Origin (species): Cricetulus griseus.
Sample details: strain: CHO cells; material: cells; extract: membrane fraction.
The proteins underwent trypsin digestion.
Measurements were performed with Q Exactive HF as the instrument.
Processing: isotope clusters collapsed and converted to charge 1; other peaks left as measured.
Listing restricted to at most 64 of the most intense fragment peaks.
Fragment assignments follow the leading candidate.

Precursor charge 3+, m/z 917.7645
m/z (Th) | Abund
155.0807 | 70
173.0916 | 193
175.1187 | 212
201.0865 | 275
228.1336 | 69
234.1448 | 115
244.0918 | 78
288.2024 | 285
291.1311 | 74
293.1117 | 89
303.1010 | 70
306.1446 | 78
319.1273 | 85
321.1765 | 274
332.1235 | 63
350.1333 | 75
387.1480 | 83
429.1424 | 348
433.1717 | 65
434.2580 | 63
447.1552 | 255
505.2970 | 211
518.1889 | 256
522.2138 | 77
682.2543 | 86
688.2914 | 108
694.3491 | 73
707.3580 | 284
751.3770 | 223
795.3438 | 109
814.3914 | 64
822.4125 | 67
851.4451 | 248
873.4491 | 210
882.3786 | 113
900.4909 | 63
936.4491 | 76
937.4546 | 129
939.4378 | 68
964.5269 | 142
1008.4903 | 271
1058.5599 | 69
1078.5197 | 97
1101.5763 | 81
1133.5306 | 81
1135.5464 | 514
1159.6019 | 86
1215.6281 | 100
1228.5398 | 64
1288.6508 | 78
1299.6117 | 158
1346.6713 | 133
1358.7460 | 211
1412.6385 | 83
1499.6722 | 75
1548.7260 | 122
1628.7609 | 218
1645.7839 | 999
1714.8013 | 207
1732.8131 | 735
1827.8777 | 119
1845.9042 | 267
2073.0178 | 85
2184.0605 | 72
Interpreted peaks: 1645.7839 y15, 1732.8131 y16, 707.3580 y7, 201.0865 b2, 321.1765 y3, 1845.9042 y17, 447.1552 int(PSDM(+15.99)), 1628.7609 y15-NH3, 505.2970 y5, 1714.8013 y16-H2O, 173.0916 a2, 1346.6713 y12, 1548.7260 y14, 1827.8777 y17-H2O, 234.1448 y2, 293.1117 int(YE), 2073.0178 y19, 387.1480 b4, 244.0918 int(EN), 350.1333 int(EGY), 2184.0605 y20-H2O, 228.1336 int(NL), 814.3914 y15-H2O++, 332.1235 int(EGY-H2O), 434.2580 y4
Plausible peptides:
1) AEEGYENLLSPSDM(+15.99)NHLKSDALSSK: 0.50
2) AEEGYENLLSPSDMNH(+15.99)LKSDALSSK: 0.50
The peaks do not settle the modification site.
Measured neutral mass: 2750.272 Da